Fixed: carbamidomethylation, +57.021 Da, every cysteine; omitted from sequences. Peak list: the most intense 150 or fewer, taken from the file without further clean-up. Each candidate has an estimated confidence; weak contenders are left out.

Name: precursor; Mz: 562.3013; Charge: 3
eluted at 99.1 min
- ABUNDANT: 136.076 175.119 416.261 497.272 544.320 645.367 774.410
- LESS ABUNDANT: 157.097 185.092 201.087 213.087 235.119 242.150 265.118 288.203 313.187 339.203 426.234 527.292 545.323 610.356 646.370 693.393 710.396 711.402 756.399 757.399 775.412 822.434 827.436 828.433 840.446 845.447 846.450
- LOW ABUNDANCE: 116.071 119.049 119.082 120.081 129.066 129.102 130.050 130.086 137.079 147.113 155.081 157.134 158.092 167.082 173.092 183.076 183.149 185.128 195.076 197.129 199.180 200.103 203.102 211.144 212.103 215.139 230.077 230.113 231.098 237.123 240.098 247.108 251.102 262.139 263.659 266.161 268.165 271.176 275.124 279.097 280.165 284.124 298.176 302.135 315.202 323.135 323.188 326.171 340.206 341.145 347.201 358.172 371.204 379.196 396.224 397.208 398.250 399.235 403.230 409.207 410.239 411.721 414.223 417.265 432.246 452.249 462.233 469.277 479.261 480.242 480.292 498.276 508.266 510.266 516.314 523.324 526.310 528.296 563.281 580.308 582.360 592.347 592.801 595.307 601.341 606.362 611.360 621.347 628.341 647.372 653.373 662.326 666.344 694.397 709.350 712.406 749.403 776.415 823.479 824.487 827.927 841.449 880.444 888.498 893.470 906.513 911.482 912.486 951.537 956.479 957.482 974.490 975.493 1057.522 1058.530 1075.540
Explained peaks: y1 = 175.119, y2 = 288.203, y3 = 416.261, y4 = 544.320, y5 = 645.367, y5++ = 323.188, y6 = 774.410, y7 = 845.447, y8 = 974.490, y9 = 1075.540, b2 = 185.092, b3 = 298.176, b4 = 426.234, b5 = 497.272, b6 = 610.356, b8 = 840.446, b9 = 911.482, y1-NH3 = 158.092, y2-NH3 = 271.176, y3-H2O = 398.250, y3-NH3 = 399.235, y4-H2O = 526.310, y4-NH3 = 527.292, y5-NH3 = 628.341, y6-H2O = 756.399, y6-NH3++ = 379.196, y7-H2O = 827.436, y7-H2O++ = 414.223, y8-H2O = 956.479, y9-H2O = 1057.522, b2-H2O = 167.082, b3-H2O = 280.165, b4-NH3 = 409.207, b5-H2O = 479.261, b5-NH3 = 480.242, b6-H2O = 592.347, b7-H2O = 693.393, b8-H2O = 822.434, b9-H2O = 893.470, a2 = 157.097, a5 = 469.277, a6 = 582.360, int(AL-CO) = 157.134, int(EA-CO) = 173.092, int(EA-H2O) = 183.076, int(PL-CO) = 183.149, int(AL) = 185.128, int(LT-H2O) = 197.129, int(QA) = 200.103, int(EA) = 201.087, int(TE-CO) = 203.102, int(PL) = 211.144, int(TQ-H2O) = 212.103, int(TE-H2O) = 213.087, int(LT) = 215.139, int(TQ) = 230.113, int(TE) = 231.098, int(LQ) = 242.150, int(TEA-H2O) = 284.124, int(TEA) = 302.135, int(LQA) = 313.187, int(PLQ) = 339.203, int(TQQ) = 358.172, int(PLQA) = 410.239, int(PLQAL) = 523.324, int(PLQ) isotope = 340.206, y3 isotope = 417.265, b5 isotope = 498.276, y4-NH3 isotope = 528.296, y4 isotope = 545.323, b6 isotope = 611.360, y5 isotope = 646.370, y5 2nd isotope = 647.372, b7-H2O isotope = 694.397, y6-H2O isotope = 757.399, y6 isotope = 775.412, y6 2nd isotope = 776.415, y7-H2O isotope = 828.433, b8 isotope = 841.449, y7 isotope = 846.450, b9 isotope = 912.486, y8-H2O isotope = 957.482, y8 isotope = 975.493, y9-H2O isotope = 1058.530
Assignment: SPLQALTEAETQQLR - confident, 99%
Elemental formula: C71H121N21O26; Explained intensity: 72%; Bond coverage: 13 of 14; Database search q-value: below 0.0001; Source protein: 4-hydroxy-2-oxoglutarate aldolase, mitochondrial (hoga1, A0A8C4DU53); Position in protein: 305-319; Precursor neutral mass: 1683.882 Da

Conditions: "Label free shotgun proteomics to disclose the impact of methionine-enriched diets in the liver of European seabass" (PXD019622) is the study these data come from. The sample material stems from Dicentrarchus labrax. The peptides result from digestion with trypsin. Data were collected on Q Exactive.